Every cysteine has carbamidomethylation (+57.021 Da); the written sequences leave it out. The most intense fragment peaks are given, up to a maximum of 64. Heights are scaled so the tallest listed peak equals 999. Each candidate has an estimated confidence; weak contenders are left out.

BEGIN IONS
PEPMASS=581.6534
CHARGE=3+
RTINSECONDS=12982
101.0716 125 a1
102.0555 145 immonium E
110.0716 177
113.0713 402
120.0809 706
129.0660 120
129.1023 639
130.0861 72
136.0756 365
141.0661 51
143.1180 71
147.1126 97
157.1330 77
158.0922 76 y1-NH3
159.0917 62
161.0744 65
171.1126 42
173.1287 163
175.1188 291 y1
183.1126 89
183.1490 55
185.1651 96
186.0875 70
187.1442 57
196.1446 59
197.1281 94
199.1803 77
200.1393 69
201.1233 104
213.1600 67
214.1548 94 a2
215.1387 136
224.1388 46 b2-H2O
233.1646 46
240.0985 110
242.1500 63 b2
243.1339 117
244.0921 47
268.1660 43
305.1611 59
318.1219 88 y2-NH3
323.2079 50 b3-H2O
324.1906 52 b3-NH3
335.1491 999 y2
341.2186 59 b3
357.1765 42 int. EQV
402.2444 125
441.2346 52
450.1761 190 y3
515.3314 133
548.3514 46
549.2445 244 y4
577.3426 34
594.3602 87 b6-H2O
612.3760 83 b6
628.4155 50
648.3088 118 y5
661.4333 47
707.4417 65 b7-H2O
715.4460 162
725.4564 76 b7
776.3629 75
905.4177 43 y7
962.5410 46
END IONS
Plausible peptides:
  QIVLTGILEQVVN(deam)CR (prob. 0.99)
PTMs: deamidation on N13
Elemental formula: C75H131N21O24S
Matched intensity: 37%
Bond coverage: 10 of 14
From protein: Vacuolar protein sorting-associated protein 35 (VPS35, Q96QK1)
Position in protein: 240-254
Observed mass: 1741.938 Da

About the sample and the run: Source organism: Homo sapiens. Cells fractionated into secreted, cytoplasmic and nuclear fractions; proteins digested for bottom-up data-dependent LC-MS/MS on a Q Exactive Orbitrap; MaxQuant label-free quantification. Experimental condition: material: primary fibroblasts; treatment: untreated control; extract: cytoplasmic fraction; method: LC-MS/MS data-dependent, Q Exactive, label-free. The digest was prepared with trypsin. MS/MS fragmentation: HCD.